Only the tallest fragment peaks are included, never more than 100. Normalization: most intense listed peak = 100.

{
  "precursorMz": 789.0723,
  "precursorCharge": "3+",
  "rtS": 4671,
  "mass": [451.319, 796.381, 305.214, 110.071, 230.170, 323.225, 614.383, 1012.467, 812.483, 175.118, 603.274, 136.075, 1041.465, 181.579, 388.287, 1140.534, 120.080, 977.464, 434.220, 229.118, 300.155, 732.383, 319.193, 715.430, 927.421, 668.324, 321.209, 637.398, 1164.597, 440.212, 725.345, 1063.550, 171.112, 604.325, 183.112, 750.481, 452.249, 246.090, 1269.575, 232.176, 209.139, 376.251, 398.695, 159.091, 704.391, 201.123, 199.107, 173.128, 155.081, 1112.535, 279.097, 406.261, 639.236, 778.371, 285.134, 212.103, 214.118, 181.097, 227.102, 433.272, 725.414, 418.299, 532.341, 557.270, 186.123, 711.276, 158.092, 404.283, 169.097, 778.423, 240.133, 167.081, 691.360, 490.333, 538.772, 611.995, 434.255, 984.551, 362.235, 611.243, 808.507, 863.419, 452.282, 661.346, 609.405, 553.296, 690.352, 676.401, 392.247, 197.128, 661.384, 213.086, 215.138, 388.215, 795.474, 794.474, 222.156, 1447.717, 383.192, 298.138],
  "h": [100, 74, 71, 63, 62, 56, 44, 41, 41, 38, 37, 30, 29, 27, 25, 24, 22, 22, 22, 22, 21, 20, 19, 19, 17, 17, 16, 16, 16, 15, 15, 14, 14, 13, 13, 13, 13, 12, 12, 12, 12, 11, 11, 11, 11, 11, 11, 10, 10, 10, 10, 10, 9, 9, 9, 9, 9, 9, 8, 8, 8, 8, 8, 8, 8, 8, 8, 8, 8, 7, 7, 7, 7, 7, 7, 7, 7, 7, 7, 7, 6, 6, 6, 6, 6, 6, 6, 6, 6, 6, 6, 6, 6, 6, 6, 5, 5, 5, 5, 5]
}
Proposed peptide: (tmtpro)-M(ox)TN(deam)GAMNVEIGNPTYK(tmtpro)
Certainty: 99%
Other contenders: nothing close
PTMs: a TMTpro tag on the N-terminus, oxidation on M1, deamidation on N3 and a TMTpro tag on K16
Chemical formula: C89[13C]14H167N21[15N]4O33S2
Theoretical neutral mass: 2364.1951 Da
Bond coverage: 13 of 15
From protein: Prolow-density lipoprotein receptor-related protein 1 (Lrp1, Q91ZX7)
Taxon: Mus musculus
Neutral mass: 2364.195 Da
Stretches of unproven order: I10-N12
Peak labels: 451.319 -> y1 +K(tmtpro), 614.383 -> y2 +Y, 715.430 -> y3 +T, 812.483 -> y4 +P, 452.249 -> b1 +(tmtpro)-M(ox), 553.296 -> b2 +T, 668.324 -> b3 +N(deam), 725.345 -> b4 +G, 796.381 -> b5 +A, 927.421 -> b6 +M, 1041.465 -> b7 +N, 1140.534 -> b8 +V, 1269.575 -> b9 +E, 794.474 -> y4-H2O, 604.325 -> b3-CH4SO, 661.346 -> b4-CH4SO, 732.383 -> b5-CH4SO, 778.371 -> b5-H2O, 863.419 -> b6-CH4SO, 977.464 -> b7-CH4SO, 1112.535 -> a8, 300.155 -> int(EIG), 136.075 -> Imm-Y, 305.214 -> cleaved tag, 795.474 -> y4-H2O iso1

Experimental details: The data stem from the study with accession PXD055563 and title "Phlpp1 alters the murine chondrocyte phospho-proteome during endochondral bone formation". The biological source of the sample is Mus musculus. Sample conditions: material: chondrocytes; extract: total protein (unenriched); fraction: 01. The digesting enzyme was trypsin. The data come from Orbitrap Fusion Lumos.